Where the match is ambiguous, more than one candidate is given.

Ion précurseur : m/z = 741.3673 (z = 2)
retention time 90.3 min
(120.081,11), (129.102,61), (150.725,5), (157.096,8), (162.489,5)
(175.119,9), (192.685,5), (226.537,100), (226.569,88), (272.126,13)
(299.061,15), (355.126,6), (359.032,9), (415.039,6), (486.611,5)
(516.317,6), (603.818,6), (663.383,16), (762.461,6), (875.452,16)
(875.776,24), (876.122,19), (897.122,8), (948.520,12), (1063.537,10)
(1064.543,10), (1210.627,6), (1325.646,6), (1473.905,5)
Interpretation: GVDFDDAVFVIER
Conf.: almost certain
Modifications: none
Elemental formula: C67H100N16O22
Monoisotopic mass: 1480.7198 Da
Mass error: +0.2 ppm
Intensity explained: 35%
Bond coverage: 8 of 12
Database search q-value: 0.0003
Measured neutral mass: 1480.720 Da
Fragment ions:
120.081,imm F
129.102,a2
157.096,b2
175.119,y1
272.126,b3
516.317,y4
663.383,y5
762.461,y6
948.520,y8
1063.537,y9
1064.543,y9 isotope
1210.627,y10
1325.646,y11

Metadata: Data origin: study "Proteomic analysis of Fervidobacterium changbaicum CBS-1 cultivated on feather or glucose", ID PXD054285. Organism of origin: Fervidobacterium changbaicum. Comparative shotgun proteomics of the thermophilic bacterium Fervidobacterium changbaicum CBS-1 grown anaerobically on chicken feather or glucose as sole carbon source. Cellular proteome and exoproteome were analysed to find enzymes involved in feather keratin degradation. Conditions of this sample: strain: CBS-1; genome: CP026721. Protein digestion was performed with trypsin. What were the spectra measured on? Orbitrap Exploris 480.